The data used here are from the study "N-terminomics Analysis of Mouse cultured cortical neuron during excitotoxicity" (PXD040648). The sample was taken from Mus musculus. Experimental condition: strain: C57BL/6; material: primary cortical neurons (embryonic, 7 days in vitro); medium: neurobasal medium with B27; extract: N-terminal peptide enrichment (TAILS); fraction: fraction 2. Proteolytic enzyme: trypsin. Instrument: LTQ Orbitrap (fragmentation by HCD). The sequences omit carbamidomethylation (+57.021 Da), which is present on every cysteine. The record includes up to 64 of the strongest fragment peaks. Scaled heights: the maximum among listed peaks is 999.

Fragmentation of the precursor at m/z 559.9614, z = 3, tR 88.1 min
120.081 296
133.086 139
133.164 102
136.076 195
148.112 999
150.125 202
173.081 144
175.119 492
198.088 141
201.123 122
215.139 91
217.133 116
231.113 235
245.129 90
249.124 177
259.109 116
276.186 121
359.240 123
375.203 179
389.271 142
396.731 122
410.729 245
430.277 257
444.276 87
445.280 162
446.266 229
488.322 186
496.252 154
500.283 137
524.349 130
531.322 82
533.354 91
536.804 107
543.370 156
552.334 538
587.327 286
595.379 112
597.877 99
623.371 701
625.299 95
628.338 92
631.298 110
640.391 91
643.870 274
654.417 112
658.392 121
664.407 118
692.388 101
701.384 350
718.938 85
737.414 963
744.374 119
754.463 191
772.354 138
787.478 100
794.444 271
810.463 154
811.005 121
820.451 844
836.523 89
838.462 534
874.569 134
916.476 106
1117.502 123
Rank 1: EFDLTK[Dimethyl]EEDLAALR
Confidence in the match: 90%
Modified residues: dimethylation on K6
Molecular formula: C74H120N18O26
Intensity explained: 21%
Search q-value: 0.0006
Measured neutral mass: 1676.862 Da
Order not shown by the fragments: E1-F2, D9-L10, A12-L13
Fragment matches:
ion	m/z
y1	175.119
y12^2+	701.384
Imm-F	120.081
y10^2+	587.327
y11^2+	643.870
y4	430.277
a2	249.124
y3	359.240
b9-H2O	1117.502
y6	658.392
b2-H2O	259.109
y9^2+	536.804
y8	916.476